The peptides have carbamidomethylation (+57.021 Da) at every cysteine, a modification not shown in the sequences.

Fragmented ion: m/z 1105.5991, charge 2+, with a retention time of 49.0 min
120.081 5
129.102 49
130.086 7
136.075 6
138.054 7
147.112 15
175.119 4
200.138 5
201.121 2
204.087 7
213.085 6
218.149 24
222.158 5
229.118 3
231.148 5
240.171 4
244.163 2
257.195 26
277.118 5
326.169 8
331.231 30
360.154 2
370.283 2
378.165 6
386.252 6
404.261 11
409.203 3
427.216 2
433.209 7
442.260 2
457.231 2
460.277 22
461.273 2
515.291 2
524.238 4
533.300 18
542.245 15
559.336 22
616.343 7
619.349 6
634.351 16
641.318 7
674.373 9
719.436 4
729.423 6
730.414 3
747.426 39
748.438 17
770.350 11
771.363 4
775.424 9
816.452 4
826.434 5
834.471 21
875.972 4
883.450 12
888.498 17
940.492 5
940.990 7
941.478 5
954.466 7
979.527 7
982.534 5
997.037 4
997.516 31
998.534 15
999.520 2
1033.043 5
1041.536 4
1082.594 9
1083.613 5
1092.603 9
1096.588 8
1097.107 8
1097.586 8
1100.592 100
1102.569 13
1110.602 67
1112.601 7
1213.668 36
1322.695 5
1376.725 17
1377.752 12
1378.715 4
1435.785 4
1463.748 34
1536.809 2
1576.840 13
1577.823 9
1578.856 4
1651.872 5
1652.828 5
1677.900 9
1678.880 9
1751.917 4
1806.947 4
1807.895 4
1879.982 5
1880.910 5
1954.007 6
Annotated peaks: y1 +K (147.11), y2 +A (218.15), y3 +L (331.23), y4 +E (460.28), y5 +V (559.34), y6 +D (674.37), y7 +T (775.42), y8 +L (888.50), y10 +PD (1100.59), y11 +L (1213.67), y12 +Y (1376.73), y13 +S (1463.75), y14 +L (1576.84), y15 +T (1677.90), y16 +E (1806.95), y17 +F (1954.01), y18++ +K (1041.54), b2 +KK (257.20), b3 +F (404.26), b4 +E (533.30), b5 +T (634.35), b6 +L (747.43), b7 +S (834.47), b8 +Y (997.52), b9 +L (1110.60), b11 +PD (1322.70), b12 +L (1435.79), b13 +T (1536.81), b14 +D (1651.87), b14++ (826.43), b15++ +V (875.97), b16 +E (1879.98), b16++ (940.49), b17++ +L (997.04), y1-H2O (129.10), y1-NH3 (130.09), y2-H2O (200.14), y2-NH3 (201.12), y4-H2O (442.26), y10-H2O (1082.59), y18-NH3++ (1033.04), b2-NH3 (240.17), b3-H2O (386.25), b4-H2O (515.29), b5-H2O (616.34), b6-H2O (729.42), b6-NH3 (730.41), b7-H2O (816.45), b8-H2O (979.53), b9-H2O (1092.60), precursor-H2O++ (1096.59), precursor-NH3++ (1097.11), int PD (213.09), int DL (229.12), int FE (277.12), int LPD (326.17), int FET-H2O (360.15), int FET (378.17), int PDLT (427.22), int DVEL (457.23), int PDLTD (542.25), Imm-F (120.08), Imm-Y (136.08), b16++ M+1 (940.99)
Candidate: KKFETLSYLPDLTDVELAK
Reliability: 0.99
Formula: C102H164N22O32
Calculated monoisotopic mass: 2209.1882 Da
Error: -2.1 ppm
Bond coverage: 17 of 18
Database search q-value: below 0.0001
Observed mass: 2209.184 Da

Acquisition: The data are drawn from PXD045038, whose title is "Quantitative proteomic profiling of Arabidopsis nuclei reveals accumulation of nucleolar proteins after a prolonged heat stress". This sample is of Arabidopsis thaliana origin. Recorded for this sample: strain: Col-0; material: seedling nuclei; time: 15-day-old seedlings; medium: MS medium with 1% sucrose; extract: nuclear protein extract. Enzyme used for proteolysis: trypsin. The instrument used was Q Exactive Plus.